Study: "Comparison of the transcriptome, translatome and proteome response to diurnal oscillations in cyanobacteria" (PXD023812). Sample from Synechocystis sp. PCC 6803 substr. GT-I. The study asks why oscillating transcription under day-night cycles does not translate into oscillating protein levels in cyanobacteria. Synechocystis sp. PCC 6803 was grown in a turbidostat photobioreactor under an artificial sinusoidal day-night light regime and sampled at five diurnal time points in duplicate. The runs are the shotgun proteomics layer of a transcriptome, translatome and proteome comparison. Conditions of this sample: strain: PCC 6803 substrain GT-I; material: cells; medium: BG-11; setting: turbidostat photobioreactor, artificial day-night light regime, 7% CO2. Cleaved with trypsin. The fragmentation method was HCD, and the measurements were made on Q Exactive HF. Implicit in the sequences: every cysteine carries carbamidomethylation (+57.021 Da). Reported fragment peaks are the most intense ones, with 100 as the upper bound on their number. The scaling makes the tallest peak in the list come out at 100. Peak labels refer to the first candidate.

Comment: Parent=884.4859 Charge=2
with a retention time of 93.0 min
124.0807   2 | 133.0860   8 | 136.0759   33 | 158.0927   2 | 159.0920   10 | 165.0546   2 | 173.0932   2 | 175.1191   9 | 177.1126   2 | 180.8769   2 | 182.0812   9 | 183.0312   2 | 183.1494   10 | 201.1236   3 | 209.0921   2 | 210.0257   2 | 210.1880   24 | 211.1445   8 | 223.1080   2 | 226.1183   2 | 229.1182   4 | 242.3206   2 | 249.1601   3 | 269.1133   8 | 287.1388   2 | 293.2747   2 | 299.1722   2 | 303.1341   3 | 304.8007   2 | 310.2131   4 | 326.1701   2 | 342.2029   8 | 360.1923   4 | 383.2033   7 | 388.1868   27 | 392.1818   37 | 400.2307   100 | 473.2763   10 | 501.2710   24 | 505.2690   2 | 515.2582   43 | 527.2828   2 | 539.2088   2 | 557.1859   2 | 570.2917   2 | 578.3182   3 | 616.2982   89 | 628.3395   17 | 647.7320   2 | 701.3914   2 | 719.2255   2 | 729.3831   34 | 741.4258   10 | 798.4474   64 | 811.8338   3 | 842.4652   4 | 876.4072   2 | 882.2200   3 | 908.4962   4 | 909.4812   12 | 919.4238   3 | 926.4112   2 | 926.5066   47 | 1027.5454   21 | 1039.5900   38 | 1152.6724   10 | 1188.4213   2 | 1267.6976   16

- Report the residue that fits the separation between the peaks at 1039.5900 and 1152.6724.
  The gap equals 113.0824 and corresponds to leucine or isoleucine (L/I), which has a residue mass of 113.0841.

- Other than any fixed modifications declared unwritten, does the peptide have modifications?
  The answer is yes: cyclisation to pyroglutamate on the N-terminus.

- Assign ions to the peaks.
  175.1191: y_1 +R, 400.2307: y_3 +PQ, 515.2582: y_4 +D, 628.3395: y_5 +I, 741.4258: y_6 +L, 798.4474: y_7 +G, 926.5066: y_8 +Q, 1039.5900: y_9 +L, 1152.6724: y_10 +L, 1267.6976: y_11 +D, 388.1868: b_3 +(pyro)-QLY, 501.2710: b_4 +L, 616.2982: b_5 +D, 729.3831: b_6 +L, 842.4652: b_7 +L, 1027.5454: b_9 +QG, 158.0927: y_1-NH3, 383.2033: y_3-NH3, 908.4962: y_8-H2O, 909.4812: y_8-NH3, 360.1923: a_3, 473.2763: a_4, 701.3914: a_6, 201.1236: internal-LD-CO, 226.1183: internal-PQ, 229.1182: internal-LD, 299.1722: internal-LQG, 326.1701: internal-IDP, 342.2029: internal-LDL, 392.1818: internal-YLD, 505.2690: internal-LYLD, 136.0759: immonium Y

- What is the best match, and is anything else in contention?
  (pyro)-QLYLDLLQGLIDPQR
Confidence: 0.99

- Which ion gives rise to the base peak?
  The ion y_3 gives the peak at m/z 400.2307; it corresponds to the last 3 residues (PQR), charge 1+.

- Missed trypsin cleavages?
  No site was missed.